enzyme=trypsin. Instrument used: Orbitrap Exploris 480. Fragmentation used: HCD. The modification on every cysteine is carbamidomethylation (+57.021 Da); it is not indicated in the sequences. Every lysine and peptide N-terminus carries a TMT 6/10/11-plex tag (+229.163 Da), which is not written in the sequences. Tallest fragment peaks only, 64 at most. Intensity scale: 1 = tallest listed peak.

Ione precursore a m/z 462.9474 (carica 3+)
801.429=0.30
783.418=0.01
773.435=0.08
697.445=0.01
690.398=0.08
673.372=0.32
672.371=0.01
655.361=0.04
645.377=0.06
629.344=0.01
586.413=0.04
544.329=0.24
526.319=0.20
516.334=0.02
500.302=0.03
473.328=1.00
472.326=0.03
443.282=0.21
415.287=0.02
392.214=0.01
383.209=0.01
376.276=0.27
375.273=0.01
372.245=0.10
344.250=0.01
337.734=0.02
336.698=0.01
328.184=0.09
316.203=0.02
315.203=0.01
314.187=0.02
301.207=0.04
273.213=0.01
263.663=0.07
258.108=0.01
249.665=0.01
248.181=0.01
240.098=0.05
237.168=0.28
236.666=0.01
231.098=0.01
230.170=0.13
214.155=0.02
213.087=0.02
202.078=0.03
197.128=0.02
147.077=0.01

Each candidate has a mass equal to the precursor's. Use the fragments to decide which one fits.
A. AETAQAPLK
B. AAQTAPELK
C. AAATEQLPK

C, which is AAATEQLPK.

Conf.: 90%
Interpreted peaks: 213.087 = int. TE-H2O; 230.170 = cleaved tag; 231.098 = int. TE; 237.168 = y2^2+; 240.098 = int. EQ-H2O; 258.108 = int. EQ; 273.213 = a1; 301.207 = b1; 344.250 = a2; 372.245 = b2; 376.276 = y1; 415.287 = a3; 443.282 = b3; 473.328 = y2; 516.334 = a4; 526.319 = b4-H2O; 544.329 = b4; 586.413 = y3; 645.377 = a5; 655.361 = b5-H2O; 673.372 = b5; 697.445 = y4-NH3; 773.435 = a6; 783.418 = b6-H2O; 801.429 = b6